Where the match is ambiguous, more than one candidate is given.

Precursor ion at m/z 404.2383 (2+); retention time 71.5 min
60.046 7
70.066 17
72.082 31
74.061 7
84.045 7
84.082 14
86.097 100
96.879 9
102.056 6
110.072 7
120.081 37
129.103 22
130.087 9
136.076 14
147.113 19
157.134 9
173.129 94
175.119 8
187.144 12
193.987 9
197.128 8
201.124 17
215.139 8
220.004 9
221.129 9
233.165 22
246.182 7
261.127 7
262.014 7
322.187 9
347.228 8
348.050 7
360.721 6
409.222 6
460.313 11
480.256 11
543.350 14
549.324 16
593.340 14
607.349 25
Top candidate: SLM(ox)LTVK
Confidence: 0.99
Calculated monoisotopic mass: 806.4572 Da
Backbone bonds with an ion: 6 of 6
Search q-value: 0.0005
Source protein: Oxysterol-binding protein homolog 4 (KES1, P35844)
Residues: 174-180
Precursor neutral mass: 806.462 Da
Labelled peaks:
mz,ion
147.113,y1
246.182,y2
347.228,y3
460.313,y4
607.349,y5
360.721,y6^2
201.124,b2
129.103,y1-18
130.087,y1-17
543.350,y5-64
60.046,a1
173.129,a2
187.144,internal LT-28
197.128,internal LT-18
215.139,internal LT
261.127,internal LM(ox)
72.082,Imm-V
74.061,Imm-T
84.082,Imm-K-17
86.097,Imm-L/I

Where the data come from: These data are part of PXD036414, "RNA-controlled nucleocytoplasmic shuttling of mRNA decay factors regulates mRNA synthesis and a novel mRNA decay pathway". Sample from Saccharomyces cerevisiae. FLAG-tagged Xrn1 interactome affinity purified from yeast, separated by SDS-PAGE, in-gel trypsin digestion, LC-MS/MS on Q Exactive. Experimental condition: treatment: anti-FLAG pull-down (bait Xrn1-FLAG); extract: SDS-PAGE in-gel tryptic digest. Peptides were produced with trypsin as the protease. Recorded with HCD fragmentation (instrument: Q Exactive).